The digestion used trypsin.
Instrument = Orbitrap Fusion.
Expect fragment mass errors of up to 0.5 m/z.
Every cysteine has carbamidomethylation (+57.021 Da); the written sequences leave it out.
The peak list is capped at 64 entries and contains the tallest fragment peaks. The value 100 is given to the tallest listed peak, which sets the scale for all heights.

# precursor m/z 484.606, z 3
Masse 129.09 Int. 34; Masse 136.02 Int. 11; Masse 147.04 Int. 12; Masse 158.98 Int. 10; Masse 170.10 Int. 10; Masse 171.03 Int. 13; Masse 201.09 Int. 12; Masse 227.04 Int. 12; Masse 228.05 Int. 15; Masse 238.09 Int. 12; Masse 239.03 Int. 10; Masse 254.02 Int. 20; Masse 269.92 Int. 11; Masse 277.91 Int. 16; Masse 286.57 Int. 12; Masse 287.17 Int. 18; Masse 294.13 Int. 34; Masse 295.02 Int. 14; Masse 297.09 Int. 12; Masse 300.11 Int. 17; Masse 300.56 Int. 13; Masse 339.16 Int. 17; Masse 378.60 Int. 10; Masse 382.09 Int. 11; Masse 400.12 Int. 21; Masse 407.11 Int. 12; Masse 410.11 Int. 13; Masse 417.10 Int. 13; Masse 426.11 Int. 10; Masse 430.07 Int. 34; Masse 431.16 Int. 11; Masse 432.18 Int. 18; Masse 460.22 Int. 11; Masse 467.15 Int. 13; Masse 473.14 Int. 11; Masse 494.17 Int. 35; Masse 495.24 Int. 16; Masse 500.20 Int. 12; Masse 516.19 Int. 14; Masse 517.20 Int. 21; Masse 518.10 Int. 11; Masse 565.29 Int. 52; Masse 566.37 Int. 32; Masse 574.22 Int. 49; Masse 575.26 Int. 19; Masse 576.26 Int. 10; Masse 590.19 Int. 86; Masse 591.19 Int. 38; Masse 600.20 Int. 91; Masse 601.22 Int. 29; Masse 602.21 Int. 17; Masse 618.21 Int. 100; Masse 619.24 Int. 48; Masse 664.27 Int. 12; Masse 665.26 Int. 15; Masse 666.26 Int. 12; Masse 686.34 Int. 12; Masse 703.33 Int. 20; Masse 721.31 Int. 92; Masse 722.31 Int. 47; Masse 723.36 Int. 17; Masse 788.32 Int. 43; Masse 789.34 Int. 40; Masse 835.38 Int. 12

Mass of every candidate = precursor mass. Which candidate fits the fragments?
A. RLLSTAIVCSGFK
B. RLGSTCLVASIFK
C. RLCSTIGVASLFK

The answer is C. Tally of matched b and y ions: 7 for A, 9 for B and 13 for C.

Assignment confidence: 99%
Assignments:
| m/z | ion |
|---|---|
| 147.04 | y1 |
| 294.13 | y2 |
| 407.11 | y3 |
| 494.17 | y4 |
| 565.29 | y5 |
| 664.27 | y6 |
| 721.31 | y7 |
| 430.07 | b3 |
| 517.20 | b4 |
| 618.21 | b5 |
| 788.32 | b7 |
| 600.20 | b5-H2O |
| 129.09 | a1 or y1-H2O |
| 431.16 | b3+i |
| 619.24 | b5+i |
| 722.31 | y7+i |